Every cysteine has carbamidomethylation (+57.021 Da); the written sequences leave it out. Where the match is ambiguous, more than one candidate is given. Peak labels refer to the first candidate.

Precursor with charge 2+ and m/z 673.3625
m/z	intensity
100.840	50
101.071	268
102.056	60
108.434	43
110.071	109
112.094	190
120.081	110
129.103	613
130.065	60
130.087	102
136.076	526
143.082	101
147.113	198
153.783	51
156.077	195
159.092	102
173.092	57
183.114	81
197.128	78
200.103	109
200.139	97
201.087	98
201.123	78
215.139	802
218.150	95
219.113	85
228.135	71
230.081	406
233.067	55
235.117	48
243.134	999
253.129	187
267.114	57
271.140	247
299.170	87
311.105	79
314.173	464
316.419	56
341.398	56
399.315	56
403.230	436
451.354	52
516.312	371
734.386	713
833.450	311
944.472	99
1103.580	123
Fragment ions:
147.11: y1 +K
218.15: y2 +A
403.23: y4 +GQ
516.31: y5 +L
734.39: y7 +SM
833.45: y8 +V
1103.58: y11 +AAQ
243.13: b2 +LE
314.17: b3 +A
129.10: y1-H2O
130.09: y1-NH3
200.14: y2-H2O
201.12: y2-NH3
215.14: a2
143.08: internal-AA
173.09: internal-EA-CO
200.10: internal-AQ
201.09: internal-EA
228.14: internal-QV
271.14: internal-AAQ
299.17: internal-AQV
101.07: Q immonium
102.06: E immonium
Best hit: LEAAQVSMLGQAK
Match probability: 99%
Formula: C57H100N16O19S; Mass error: +2.5 ppm; Matched intensity: 70%; Order not fixed by the main ion series: L1-E2, A4-Q5, S7-M8, G10-Q11

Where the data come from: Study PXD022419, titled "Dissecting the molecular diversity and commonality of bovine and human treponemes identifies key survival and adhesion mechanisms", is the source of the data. Peptides were produced with trypsin as the protease. The instrument used was Q Exactive.